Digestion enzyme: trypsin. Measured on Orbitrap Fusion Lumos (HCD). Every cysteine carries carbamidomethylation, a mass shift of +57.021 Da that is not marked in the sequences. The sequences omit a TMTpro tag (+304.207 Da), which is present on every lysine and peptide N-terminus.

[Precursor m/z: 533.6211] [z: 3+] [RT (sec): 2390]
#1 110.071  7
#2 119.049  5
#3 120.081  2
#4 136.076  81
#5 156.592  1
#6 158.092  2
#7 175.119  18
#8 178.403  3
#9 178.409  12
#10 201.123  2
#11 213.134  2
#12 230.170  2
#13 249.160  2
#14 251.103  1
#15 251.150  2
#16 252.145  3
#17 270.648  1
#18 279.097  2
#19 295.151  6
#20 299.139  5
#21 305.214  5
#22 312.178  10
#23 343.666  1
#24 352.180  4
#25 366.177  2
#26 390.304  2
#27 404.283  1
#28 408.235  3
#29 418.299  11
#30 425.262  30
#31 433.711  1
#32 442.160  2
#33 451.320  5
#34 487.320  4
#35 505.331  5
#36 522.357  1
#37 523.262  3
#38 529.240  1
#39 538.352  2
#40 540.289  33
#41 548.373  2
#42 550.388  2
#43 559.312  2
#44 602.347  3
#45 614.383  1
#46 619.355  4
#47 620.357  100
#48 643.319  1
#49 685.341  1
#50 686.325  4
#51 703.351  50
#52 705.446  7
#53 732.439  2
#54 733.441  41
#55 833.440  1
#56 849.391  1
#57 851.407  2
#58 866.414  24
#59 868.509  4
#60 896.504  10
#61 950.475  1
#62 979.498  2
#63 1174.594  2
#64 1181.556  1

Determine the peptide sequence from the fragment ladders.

Converting the precursor at m/z 533.6211 (3+) to neutral mass gives 1597.841 Da.

The y series goes from the C-terminus, and its starting value is water plus a proton (19.018):
y1 175.119: +156.101 = R
y2 312.178: +137.059 = H
y3 425.262: +113.084 = L/I
y4 540.289: +115.027 = D
y5 703.351: +163.062 = Y
y6 866.414: +163.063 = Y
y7 979.498: +113.084 = L/I
y9 1181.556: +202.058 = possibly A + M, or D + S (order not shown)
Step from the last y ion to MH+: 417.29 = L/I with the terminal +304.21

b ladder (N-terminus first), start = proton (1.007):
b1 418.299: +417.292 = L/I with the terminal +304.21
b2 505.331: +87.032 = S
b3 620.357: +115.026 = D
b4 733.441: +113.084 = L/I
b5 896.504: +163.063 = Y
b7 1174.594: +278.090 = possibly D + Y, or F + M, or M + M(+15.99) (order not shown)
From the final b ion to the whole peptide (MH+ minus water): 406.24 = a gap, not read here

The peptide assignment is LSDLYYDIHR, for which the calculated mass is 1597.842 Da. The ladders do not distinguish L from I.

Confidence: very strong, 99%
Explained peaks: 175.119 [y1], 312.178 [y2], 156.592 [y2(2+)], 425.262 [y3], 213.134 [y3(2+)], 540.289 [y4], 270.648 [y4(2+)], 703.351 [y5], 352.180 [y5(2+)], 866.414 [y6], 433.711 [y6(2+)], 979.498 [y7], 1181.556 [y9], 418.299 [b1], 505.331 [b2], 620.357 [b3], 733.441 [b4], 896.504 [b5], 1174.594 [b7], 158.092 [y1-NH3], 295.151 [y2-NH3], 408.235 [y3-NH3], 523.262 [y4-NH3], 685.341 [y5-H2O], 686.325 [y5-NH3], 343.666 [y5-NH3(2+)], 849.391 [y6-NH3], 487.320 [b2-H2O], 602.347 [b3-H2O], 390.304 [a1], 705.446 [a4], 868.509 [a5], 251.103 [int YD-CO], 251.150 [int IH], 279.097 [int YD], 366.177 [int DIH], 442.160 [int YYD], 529.240 [int YDIH], 110.071 [imm H], 136.076 [imm Y], 305.214 [tag ion]